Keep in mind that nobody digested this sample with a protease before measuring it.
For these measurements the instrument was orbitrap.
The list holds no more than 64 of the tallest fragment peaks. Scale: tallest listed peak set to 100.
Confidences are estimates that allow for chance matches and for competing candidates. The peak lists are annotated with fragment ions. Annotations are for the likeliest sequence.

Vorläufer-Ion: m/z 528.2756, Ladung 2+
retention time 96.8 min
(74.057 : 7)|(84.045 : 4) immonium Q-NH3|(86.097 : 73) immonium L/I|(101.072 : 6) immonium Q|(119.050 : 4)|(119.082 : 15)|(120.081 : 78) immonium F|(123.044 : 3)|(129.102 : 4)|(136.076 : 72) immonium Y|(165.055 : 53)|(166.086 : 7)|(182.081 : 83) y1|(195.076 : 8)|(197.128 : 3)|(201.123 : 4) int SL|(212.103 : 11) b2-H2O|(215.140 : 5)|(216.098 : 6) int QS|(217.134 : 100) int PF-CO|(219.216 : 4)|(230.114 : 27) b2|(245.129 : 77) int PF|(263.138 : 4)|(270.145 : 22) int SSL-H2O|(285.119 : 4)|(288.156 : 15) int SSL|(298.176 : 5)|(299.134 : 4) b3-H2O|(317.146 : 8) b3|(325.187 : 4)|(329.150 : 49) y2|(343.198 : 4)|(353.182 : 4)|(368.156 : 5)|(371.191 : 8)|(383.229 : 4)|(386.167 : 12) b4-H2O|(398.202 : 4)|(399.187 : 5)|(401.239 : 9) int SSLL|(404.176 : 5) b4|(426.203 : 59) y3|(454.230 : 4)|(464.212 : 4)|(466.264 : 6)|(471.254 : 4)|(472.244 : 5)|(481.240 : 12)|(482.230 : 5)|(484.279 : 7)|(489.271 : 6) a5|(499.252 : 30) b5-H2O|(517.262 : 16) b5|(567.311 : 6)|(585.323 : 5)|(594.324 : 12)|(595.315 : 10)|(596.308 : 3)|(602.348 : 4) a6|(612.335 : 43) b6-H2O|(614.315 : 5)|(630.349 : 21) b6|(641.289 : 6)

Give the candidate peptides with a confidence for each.
1) TQSSLLPFY: 99%

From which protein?
Probable C-mannosyltransferase DPY19L4 (DPY19L4, Q7Z388), residues 417 to 425.

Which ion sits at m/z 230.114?
m/z: 230.114 | Ion: b2 | Description: the first 2 residues (TQ), charge 1+

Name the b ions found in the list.
b2, b3, b4, b5 and b6.

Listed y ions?
y1, y2 and y3.